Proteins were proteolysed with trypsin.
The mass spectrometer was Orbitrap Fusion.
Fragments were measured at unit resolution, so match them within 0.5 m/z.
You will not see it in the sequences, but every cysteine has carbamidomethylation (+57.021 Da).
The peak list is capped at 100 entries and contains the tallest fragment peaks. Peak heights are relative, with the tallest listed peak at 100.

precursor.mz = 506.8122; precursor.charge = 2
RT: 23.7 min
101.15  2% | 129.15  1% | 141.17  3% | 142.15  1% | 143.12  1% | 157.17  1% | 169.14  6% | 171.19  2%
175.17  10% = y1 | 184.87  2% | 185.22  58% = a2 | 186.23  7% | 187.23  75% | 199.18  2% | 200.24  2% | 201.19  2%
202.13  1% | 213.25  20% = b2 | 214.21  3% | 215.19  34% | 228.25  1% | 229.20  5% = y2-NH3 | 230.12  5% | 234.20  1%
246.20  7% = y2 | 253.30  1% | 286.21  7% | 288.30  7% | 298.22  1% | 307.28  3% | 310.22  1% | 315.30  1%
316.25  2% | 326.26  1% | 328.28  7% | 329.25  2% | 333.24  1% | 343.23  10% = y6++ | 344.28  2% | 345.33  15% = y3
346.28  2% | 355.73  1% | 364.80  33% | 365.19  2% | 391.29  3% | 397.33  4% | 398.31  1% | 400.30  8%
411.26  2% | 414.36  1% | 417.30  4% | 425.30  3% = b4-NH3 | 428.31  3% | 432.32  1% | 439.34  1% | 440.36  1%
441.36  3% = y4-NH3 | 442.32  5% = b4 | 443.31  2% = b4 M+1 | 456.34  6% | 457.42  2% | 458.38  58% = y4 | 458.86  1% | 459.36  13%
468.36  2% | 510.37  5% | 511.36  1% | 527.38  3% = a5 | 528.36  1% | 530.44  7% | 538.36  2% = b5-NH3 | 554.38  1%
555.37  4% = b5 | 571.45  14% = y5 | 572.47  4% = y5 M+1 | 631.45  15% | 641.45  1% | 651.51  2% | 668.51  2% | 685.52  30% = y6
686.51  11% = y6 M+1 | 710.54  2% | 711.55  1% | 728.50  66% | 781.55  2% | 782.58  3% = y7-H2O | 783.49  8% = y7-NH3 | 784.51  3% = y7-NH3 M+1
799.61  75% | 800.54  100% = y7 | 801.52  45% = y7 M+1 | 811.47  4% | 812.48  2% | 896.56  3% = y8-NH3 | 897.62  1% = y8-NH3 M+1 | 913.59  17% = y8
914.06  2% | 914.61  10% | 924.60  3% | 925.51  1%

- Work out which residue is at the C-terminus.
  R (arginine).

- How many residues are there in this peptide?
  A total of 9 residues.

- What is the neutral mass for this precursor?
  1011.610 Da, found by subtracting 1.00728 from the m/z and multiplying the difference by 2.

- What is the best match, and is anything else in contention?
  VLDNIIVAR - 99%

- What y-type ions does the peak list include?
  y1, y2, y3, y4, y5, y6, y7 and y8.